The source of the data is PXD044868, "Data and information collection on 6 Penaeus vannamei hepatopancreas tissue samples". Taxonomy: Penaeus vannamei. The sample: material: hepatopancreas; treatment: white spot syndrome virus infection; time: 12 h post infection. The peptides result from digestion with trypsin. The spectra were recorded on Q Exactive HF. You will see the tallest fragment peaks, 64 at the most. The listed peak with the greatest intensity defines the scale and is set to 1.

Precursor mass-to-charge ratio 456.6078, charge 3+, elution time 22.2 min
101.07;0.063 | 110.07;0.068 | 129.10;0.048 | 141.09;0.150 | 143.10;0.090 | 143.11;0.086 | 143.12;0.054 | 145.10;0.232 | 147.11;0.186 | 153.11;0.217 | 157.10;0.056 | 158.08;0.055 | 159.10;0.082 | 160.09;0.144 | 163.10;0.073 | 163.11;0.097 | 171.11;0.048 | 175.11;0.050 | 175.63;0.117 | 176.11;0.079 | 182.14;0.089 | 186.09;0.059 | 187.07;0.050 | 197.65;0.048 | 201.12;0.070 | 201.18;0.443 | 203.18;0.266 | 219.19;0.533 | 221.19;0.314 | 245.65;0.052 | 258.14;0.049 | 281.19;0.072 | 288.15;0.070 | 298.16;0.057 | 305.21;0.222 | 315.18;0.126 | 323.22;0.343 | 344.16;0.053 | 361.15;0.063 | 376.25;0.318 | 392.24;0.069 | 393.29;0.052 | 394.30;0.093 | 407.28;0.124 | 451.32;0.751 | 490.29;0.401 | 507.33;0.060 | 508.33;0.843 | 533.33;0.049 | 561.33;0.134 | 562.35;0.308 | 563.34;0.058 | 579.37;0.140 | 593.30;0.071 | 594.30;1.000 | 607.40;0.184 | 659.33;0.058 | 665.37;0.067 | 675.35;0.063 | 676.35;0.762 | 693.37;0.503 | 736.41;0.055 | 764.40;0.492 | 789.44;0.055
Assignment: [iTRAQ8plex]-ANADIQK[iTRAQ8plex]
Confidence: tentative
Close rivals: [iTRAQ8plex]-ANADLQK[iTRAQ8plex] - tentative
The sequence fits with Ile and with Leu.
Precursor neutral mass: 1366.802 Da
Fragment ions (best match): 451.32 is y1, 579.37 is y2, 376.25 is b1, 490.29 is b2, 561.33 is b3, 676.35 is b4, 789.44 is b5, 562.35 is y2-NH3, 659.33 is b4-NH3, 533.33 is a3, 101.07 is immonium Q, 305.21 is intact tag